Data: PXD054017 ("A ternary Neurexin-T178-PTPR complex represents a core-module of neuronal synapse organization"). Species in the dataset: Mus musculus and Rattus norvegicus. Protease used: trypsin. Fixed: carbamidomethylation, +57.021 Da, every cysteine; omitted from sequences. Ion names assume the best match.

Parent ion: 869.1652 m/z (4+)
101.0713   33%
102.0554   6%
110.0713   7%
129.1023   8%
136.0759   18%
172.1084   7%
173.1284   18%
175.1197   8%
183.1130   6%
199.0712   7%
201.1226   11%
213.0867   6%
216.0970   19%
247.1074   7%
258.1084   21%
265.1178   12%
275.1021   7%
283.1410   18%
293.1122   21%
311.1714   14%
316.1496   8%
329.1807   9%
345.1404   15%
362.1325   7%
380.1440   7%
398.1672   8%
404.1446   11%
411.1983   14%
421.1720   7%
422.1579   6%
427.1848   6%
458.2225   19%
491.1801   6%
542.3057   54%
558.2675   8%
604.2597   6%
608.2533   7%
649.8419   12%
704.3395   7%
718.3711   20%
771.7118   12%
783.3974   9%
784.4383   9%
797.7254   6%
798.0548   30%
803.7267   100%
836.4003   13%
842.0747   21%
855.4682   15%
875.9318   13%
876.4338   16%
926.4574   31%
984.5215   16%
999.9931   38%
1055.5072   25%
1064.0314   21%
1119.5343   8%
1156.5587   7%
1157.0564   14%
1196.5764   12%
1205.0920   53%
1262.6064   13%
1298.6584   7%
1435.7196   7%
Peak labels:
y(1) +R: 175.1197
y(4) +PK(fo)N: 542.3057
y(6) +NK: 784.4383
y(7) +A: 855.4682
y(8) +E: 984.5215
y(11) +SNL: 1298.6584
y(11) 2+: 649.8419
y(12) +H: 1435.7196
y(12) 2+: 718.3711
y(14) 2+ +WE: 875.9318
y(15) 2+ +T: 926.4574
y(16) 2+ +F: 999.9931
y(17) 2+ +Q: 1064.0314
y(19) 2+ +GQ: 1156.5587
y(20) 2+ +P: 1205.0920
y(20) 3+: 803.7267
y(21) 2+ +D: 1262.6064
y(21) 3+: 842.0747
b(2) +LS: 201.1226
b(3) +Q: 329.1807
b(4) +E: 458.2225
y(17)-NH3 2+: 1055.5072
y(18)-NH3 2+: 1119.5343
y(20)-NH3 2+: 1196.5764
b(2)-H2O: 183.1130
b(3)-H2O: 311.1714
b(5)-NH3: 604.2597
a(2): 173.1284
int(DP): 213.0867
int(SQ): 216.0970
int(QE): 258.1084
int(EY-CO): 265.1178
int(EY-H2O): 275.1021
int(PGQ): 283.1410
int(EY): 293.1122
int(SID): 316.1496
int(SQE): 345.1404
int(YES-H2O): 362.1325
int(YES): 380.1440
int(DPGQ): 398.1672
int(EYE-H2O): 404.1446
int(PGQQ): 411.1983
int(QEY): 421.1720
int(EYE): 422.1579
int(PGQQF): 558.2675
Imm-Q: 101.0713
Imm-E: 102.0554
Imm-H: 110.0713
Imm-Y: 136.0759
y(14) 2+ isotope: 876.4338
y(19) 2+ isotope: 1157.0564
Possible sequences:
1) LSQEYESIDPGQQFTWEHSNLEANKPK(fo)NR (strong)
Mods: formylation on K27; Elemental formula: C151H225N43O52; Intensity explained: 87%; Bond coverage: 17 of 28; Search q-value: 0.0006; Neutral mass: 3472.632 Da